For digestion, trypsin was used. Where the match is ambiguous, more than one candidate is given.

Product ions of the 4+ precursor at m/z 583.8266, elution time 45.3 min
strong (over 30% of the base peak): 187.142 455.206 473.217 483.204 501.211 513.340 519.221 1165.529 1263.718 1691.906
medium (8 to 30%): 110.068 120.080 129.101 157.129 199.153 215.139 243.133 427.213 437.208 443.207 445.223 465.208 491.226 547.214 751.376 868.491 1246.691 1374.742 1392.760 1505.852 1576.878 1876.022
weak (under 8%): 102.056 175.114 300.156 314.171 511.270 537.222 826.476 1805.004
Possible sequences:
* TLLEAIDAIEPPSRPTDKPLR: 90%
Formula: C103H174N28O33
Measured neutral mass: 2331.277 Da
Order not fixed by the main ion series: T1-L2, L3-E4, P11-R14, P15-R21
Ions assigned: y7+ (826.48), y11+ (1263.72), y12+ (1392.76), y13+ (1505.85), y14+ (1576.88), y15+ (1691.91), y16+ (1805.00), y17+ (1876.02), b2+ (215.14), y11-NH3+ (1246.69), y12-H2O+ (1374.74), a2+ (187.14), internal-AID (300.16), internal-LEA (314.17), imm. E (102.06)